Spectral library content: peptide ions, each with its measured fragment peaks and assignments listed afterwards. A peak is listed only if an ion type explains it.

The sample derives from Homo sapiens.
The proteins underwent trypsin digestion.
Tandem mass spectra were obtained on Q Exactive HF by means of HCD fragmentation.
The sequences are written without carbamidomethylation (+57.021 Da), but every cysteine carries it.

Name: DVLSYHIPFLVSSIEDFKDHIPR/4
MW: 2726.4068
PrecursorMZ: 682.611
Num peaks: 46
201.12 10 internal LS
213.16 5 internal VL
215.10 35 b2
217.13 6 internal PF-CO
223.16 10 internal HI-CO
245.13 13 internal PF
251.15 12 internal HI
272.17 47 y2
301.13 10 internal YH
358.21 13 internal IPF
385.26 10 y3
388.16 24 internal SYH
414.21 10 internal YHI
456.76 11 y7(2+)
501.25 36 internal LSYH
514.27 12 y8(2+)
522.32 47 y4
569.79 6 y9-H2O(2+)
570.29 7 y9-H2O(2+) isotope
578.79 24 y9(2+)
635.34 22 y10(2+)
637.34 26 y5
678.85 34 y11(2+)
687.35 8 a6
713.36 10 y12-H2O(2+)
715.34 25 b6
722.37 100 y12(2+)
765.44 19 y6
771.90 48 y13(2+)
828.43 78 b7
838.44 9 y21(3+)
901.98 7 y15(2+)
902.47 8 y15(2+) isotope
912.51 23 y7
941.50 8 y16-H2O(2+)
950.51 77 y16(2+)
1007.04 7 y17(2+)
1007.54 16 y17(2+) isotope
1027.53 28 y8
1044.55 6 a9
1072.54 49 b9
1156.57 37 y9
1185.62 25 b10
1269.65 9 y10
1356.68 7 y11
1443.72 23 y12
Certainty: very high, 99%

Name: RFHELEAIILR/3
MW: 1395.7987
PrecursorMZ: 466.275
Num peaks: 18
102.06 66 Imm-E
110.07 60 Imm-H
120.08 100 Imm-F
175.12 74 y1
221.12 24 b3(2+)
271.18 15 y2-NH3
285.64 77 b4(2+)
288.20 25 y2
342.18 35 b5(2+)
401.29 57 y3
406.71 40 b6(2+)
441.24 65 b3
442.23 26 b7(2+)
514.37 38 y4
570.28 77 b4
585.41 79 y5
714.45 75 y6
827.54 24 y7
Certainty: very high, 99%

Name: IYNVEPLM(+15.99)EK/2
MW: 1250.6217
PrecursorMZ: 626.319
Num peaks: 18
87.06 8 Imm-N
102.06 7 Imm-E
129.10 72 y1-H2O
130.09 16 y1-NH3
136.08 100 Imm-Y
147.11 27 y1
249.16 50 a2
277.16 23 b2
391.20 18 b3
423.19 10 y3
569.33 24 y5-CH4SO
633.33 51 y5
698.37 7 y6-CH4SO
744.37 13 y6-H2O
762.37 20 y6
797.45 8 y7-CH4SO
861.45 12 y7
975.48 23 y8
Certainty: very high, 99%

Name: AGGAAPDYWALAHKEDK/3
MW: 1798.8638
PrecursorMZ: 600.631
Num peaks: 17
129.07 14 b2
129.10 100 y1-H2O
130.09 14 y1-NH3
136.08 12 Imm-Y
147.11 27 y1
186.09 24 b3
229.13 11 a4
257.12 15 b4
376.15 7 internal PDY
519.28 6 y4
656.34 8 y5
727.37 12 y6
736.86 31 y12(2+)
772.38 8 y13(2+)
840.46 9 y7
911.49 15 y8
1097.57 12 y9
Certainty: very high, 99%

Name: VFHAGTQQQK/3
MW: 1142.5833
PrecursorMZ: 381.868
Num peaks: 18
84.05 46 Imm-Q-NH3
84.08 99 Imm-K-NH3
101.07 22 Imm-Q
110.07 46 Imm-H
120.08 35 Imm-F
129.10 100 y1-H2O
130.09 36 y1-NH3
147.11 81 y1
258.14 10 y2-NH3
384.20 10 b3
385.22 11 y3-H2O
386.20 14 y3-NH3
449.24 11 y8(2+)
514.26 18 y4-NH3
531.29 23 y4
689.35 9 y6
743.37 12 y7-NH3
760.39 22 y7
Certainty: very high, 99%

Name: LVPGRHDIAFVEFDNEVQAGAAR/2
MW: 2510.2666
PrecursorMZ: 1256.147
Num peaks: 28
175.12 36 y1
311.18 6 internal PGR
523.34 10 b5
672.38 20 y7
757.41 5 b7-H2O
775.42 62 b7
888.50 7 b8
915.47 90 y9
959.53 6 b9
1034.02 5 b18(2+)
1133.55 7 b21(2+)
1141.56 23 y21-NH3(2+)
1150.08 21 y21(2+)
1160.55 5 y11-NH3
1177.56 18 y11
1247.14 45 prec-H2O(2+)
1247.63 100 prec-NH3(2+)
1306.61 10 y12
1334.71 16 b12
1405.68 8 y13
1552.75 11 y14
1596.82 76 b14
1623.77 16 y15
1736.87 56 y16
1839.90 11 b16
1851.88 13 y17
1988.96 19 y18
2337.18 9 b22
Certainty: very high, 99%